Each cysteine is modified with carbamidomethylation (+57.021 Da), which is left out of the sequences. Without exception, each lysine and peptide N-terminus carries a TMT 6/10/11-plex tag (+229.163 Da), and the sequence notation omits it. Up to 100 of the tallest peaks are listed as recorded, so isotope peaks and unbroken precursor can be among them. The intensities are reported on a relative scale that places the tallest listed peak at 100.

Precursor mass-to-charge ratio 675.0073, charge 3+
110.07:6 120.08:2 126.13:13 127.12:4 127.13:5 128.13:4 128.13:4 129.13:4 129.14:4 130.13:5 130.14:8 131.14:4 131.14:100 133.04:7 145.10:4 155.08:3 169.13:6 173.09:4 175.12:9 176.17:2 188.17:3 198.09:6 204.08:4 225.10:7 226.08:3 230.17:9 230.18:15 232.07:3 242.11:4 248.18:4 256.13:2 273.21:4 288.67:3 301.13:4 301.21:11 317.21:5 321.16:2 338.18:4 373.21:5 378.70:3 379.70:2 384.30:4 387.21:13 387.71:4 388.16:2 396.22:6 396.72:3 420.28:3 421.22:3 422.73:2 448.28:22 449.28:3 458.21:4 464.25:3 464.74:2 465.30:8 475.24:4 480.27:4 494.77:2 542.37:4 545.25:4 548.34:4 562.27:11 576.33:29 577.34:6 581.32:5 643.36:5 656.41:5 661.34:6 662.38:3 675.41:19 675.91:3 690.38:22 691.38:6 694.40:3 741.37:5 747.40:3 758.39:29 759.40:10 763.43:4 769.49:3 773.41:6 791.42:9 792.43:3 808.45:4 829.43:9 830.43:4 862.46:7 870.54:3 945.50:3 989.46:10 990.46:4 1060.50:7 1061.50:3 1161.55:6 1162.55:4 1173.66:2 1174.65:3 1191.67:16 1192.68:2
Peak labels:
- 175.12: y1
- 338.18: y2
- 475.24: y3
- 562.27: y4
- 661.34: y5
- 758.39: y6
- 829.43: y7
- 989.46: y8
- 1060.50: y9
- 1161.55: y10
- 301.21: b1
- 448.28: b2
- 576.33: b3
- 690.38: b4
- 791.42: b5
- 862.46: b6
- 321.16: y2-NH3
- 458.21: y3-NH3
- 545.25: y4-NH3
- 741.37: y6-NH3
- 773.41: b5-H2O
- 945.50: b7-H2O
- 273.21: a1
- 420.28: a2
- 548.34: a3
- 662.38: a4
- 763.43: a5
- 145.10: int(TA-CO)
- 155.08: int(TA-H2O)
- 173.09: int(TA)
- 204.08: int(AC-CO)
- 225.10: int(SH)
- 232.07: int(AC)
- 301.13: int(HY)
- 388.16: int(SHY)
- 421.22: int(PVSH)
- 110.07: imm. H
- 120.08: imm. F
- 133.04: imm. C(cam)
- 230.17: intact tag
- 126.13: tag reporter
- 127.12: tag reporter
- 127.13: tag reporter
- 128.13: tag reporter
- 128.13: tag reporter
- 129.13: tag reporter
- 129.14: tag reporter
- 130.13: tag reporter
- 130.14: tag reporter
- 131.14: tag reporter
- 131.14: tag reporter
- 449.28: b2 iso1
- 577.34: b3 iso1
- 691.38: b4 iso1
- 759.40: y6 iso1
- 792.43: b5 iso1
- 830.43: y7 iso1
- 990.46: y8 iso1
- 1061.50: y9 iso1
- 1162.55: y10 iso1
Proposed peptide: AFQNTATACAPVSHYR - confident, 99%
Mods: only the fixed ones
Monoisotopic mass: 2021.9944 Da
Share of listed intensity explained: 72%
Bonds covered: 15 of 15
Protein: Phosphorylated adapter RNA export protein (PHAX, Q9H814)
Stretches of unproven order: none

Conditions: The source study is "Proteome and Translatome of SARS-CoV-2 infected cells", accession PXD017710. The biological source of the sample is Homo sapiens. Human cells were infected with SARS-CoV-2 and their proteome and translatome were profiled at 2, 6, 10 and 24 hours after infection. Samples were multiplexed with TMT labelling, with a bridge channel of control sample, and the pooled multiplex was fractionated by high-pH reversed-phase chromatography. Recorded for this sample: run type: fraction series; material: cells; fraction: 5. Digestion protease: trypsin. Fragmentation: HCD; instrument: Q Exactive HF.